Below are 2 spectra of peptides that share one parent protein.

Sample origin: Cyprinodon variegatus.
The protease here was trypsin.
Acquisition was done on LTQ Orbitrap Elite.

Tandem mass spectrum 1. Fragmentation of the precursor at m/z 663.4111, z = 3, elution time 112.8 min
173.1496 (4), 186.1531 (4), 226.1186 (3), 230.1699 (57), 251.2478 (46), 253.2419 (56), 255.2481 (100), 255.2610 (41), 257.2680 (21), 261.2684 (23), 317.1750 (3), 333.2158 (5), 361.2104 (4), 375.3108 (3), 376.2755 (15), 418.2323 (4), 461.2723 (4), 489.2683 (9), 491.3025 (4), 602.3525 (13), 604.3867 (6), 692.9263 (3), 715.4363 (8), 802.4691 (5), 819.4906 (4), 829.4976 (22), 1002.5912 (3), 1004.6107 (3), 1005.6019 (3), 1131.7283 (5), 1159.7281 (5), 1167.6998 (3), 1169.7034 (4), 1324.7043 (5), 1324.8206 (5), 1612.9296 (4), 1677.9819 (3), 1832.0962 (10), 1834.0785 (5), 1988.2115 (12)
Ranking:
#1 (+229.16)-MGALISK(+229.16)PQLDK(+229.16) (0.99)
What each peak is: 230.1699 (cleaved tag); 333.2158 (a1); 361.2104 (b1); 376.2755 (y1); 418.2323 (b2); 461.2723 (a3); 489.2683 (b3); 491.3025 (y2); 602.3525 (b4); 604.3867 (y3); 692.9263 (b9++); 715.4363 (b5); 802.4691 (b6); 829.4976 (y5); 1131.7283 (a7); 1159.7281 (b7); 1988.2115 (p)

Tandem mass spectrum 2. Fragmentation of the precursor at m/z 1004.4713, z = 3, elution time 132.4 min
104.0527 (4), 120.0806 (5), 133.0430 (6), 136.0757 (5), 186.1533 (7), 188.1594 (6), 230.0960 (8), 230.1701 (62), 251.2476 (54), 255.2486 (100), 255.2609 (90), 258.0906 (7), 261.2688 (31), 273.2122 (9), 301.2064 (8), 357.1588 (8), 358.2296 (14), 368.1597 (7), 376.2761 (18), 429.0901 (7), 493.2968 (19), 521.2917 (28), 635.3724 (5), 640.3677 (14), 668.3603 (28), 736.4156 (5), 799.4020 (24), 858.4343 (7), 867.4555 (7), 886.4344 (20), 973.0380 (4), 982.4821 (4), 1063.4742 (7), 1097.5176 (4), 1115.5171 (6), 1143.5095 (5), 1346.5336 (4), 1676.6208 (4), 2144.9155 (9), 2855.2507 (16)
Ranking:
#1 (+229.16)-AGYFMSPC(+57.02)VLENC(+57.02)RDDMTC(+57.02)VK(+229.16) (0.99)
What each peak is: 104.0527 (imm. M); 120.0806 (imm. F); 133.0430 (imm. C(cam)); 136.0757 (imm. Y); 230.1701 (cleaved tag); 273.2122 (a1); 301.2064 (b1); 357.1588 (int PC(+57.02)V); 358.2296 (b2); 368.1597 (int GYF); 376.2761 (y1); 493.2968 (a3); 521.2917 (b3); 635.3724 (y3); 640.3677 (a4); 668.3603 (b4); 736.4156 (y4); 799.4020 (b5); 858.4343 (a6); 867.4555 (y5); 886.4344 (b6); 982.4821 (y6); 1063.4742 (y15++); 1097.5176 (y7); 1115.5171 (a8); 1143.5095 (b8); 2144.9155 (b16)

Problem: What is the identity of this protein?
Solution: Aldehyde dehydrogenase 9 family, member A1a, tandem duplicate 2 (A0A3Q2CWT6).

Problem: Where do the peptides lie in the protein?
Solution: MGALISKPQLDK (338-349), AGYFMSPCVLENCRDDMTCVK (380-400).

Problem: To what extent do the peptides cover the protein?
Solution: Coverage: 33 of 505 residues, 7%.